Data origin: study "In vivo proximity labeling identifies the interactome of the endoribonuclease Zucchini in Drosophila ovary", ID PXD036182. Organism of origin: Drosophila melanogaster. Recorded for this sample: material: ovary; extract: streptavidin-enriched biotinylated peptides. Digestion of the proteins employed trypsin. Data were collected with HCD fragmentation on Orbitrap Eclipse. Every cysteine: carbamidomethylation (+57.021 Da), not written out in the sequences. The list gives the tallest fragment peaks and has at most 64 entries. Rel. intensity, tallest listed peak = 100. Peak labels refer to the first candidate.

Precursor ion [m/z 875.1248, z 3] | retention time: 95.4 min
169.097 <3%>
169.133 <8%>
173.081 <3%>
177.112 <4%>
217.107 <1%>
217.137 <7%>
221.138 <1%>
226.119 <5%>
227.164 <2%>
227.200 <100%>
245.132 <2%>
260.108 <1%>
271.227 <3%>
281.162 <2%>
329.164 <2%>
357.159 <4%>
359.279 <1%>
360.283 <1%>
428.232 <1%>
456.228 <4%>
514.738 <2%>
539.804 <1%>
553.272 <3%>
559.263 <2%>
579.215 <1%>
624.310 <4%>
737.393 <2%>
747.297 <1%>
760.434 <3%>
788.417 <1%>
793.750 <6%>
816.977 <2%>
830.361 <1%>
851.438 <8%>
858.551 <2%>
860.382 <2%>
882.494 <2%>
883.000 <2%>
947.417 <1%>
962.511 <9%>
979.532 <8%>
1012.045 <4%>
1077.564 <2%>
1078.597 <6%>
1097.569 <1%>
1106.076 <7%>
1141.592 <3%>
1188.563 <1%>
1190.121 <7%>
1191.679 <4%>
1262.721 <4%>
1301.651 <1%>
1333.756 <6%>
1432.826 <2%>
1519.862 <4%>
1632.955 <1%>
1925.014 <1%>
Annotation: 217.137 -> a2 | 226.119 -> int. PAG | 245.132 -> b2 | 260.108 -> int. AGM | 357.159 -> int. MPAG | 456.228 -> int. PAGMV | 539.804 -> y9 2+ | 553.272 -> y4 | 624.310 -> y5 | 737.393 -> y6 | 760.434 -> y14 2+ | 793.750 -> y22 3+ | 816.977 -> y15 2+ | 851.438 -> y7 | 860.382 -> b8 | 882.494 -> y16 2+ | 883.000 -> y16 2+ M+1 | 962.511 -> y17 2+ | 979.532 -> y8 | 1012.045 -> y18 2+ | 1077.564 -> y19 2+ | 1078.597 -> y9 | 1097.569 -> y20-NH3 2+ | 1106.076 -> y20 2+ | 1141.592 -> y21 2+ | 1190.121 -> y22 2+ | 1191.679 -> y10 | 1262.721 -> y11 | 1333.756 -> y12 | 1432.826 -> y13 | 1519.862 -> y14 | 1632.955 -> y15
Match: LMPAGMVCMLSVAALVKNLATYNR (0.99)
Modified residues: only the fixed ones | Calculated mass: 2622.3518 Da | Precursor mass error: +0.3 ppm | Share of listed intensity explained: 47% | Backbone bonds with an ion: 19 of 23 | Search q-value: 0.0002 | Protein: Transmembrane protein 14 homolog (CG5532, Q9W1K0) | Position in protein: 79-102 | Order taken from the database: L1-M2, T21-R24